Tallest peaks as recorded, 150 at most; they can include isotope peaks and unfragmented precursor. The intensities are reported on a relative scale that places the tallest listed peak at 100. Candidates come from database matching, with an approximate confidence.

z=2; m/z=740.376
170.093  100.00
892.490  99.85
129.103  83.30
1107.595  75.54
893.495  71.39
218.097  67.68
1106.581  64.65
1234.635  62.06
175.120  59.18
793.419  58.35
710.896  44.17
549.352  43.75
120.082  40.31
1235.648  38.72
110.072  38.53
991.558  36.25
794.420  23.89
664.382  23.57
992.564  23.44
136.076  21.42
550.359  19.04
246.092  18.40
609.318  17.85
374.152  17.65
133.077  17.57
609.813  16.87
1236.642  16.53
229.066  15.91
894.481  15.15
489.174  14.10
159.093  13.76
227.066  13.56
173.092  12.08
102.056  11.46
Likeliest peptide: NMQDVVEDFKVR (99%)
PTMs: none; Elemental formula: C63H102N18O21S; Calculated mass: 1478.7188 Da; Share of listed intensity explained: 65%; Cleavages seen: 8 of 11; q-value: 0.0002; Measured neutral mass: 1478.737 Da; Order not shown by the fragments: N1-M2, F9-V11
Peaks accounted for:
* 892.490 = y7+
* 893.495 = y7+ isotope
* 218.097 = a2+
* 1106.581 = y9+
* 1234.635 = y10+
* 175.120 = y1+
* 793.419 = y6+
* 549.352 = y4+
* 120.082 = immonium F
* 1235.648 = y10+ isotope
* 991.558 = y8+
* 794.420 = y6+ isotope
* 664.382 = y5+
* 992.564 = y8+ isotope
* 550.359 = y4+ isotope
* 246.092 = b2+
* 609.318 = y10-NH3++
* 374.152 = b3+
* 1236.642 = y10+ 2nd isotope
* 229.066 = b2-NH3+
* 489.174 = b4+
* 102.056 = immonium E

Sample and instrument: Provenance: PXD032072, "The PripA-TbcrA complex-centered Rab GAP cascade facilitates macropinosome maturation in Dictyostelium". The sample was obtained from Dictyostelium discoideum. The protease here was trypsin. Acquired on Q Exactive with HCD.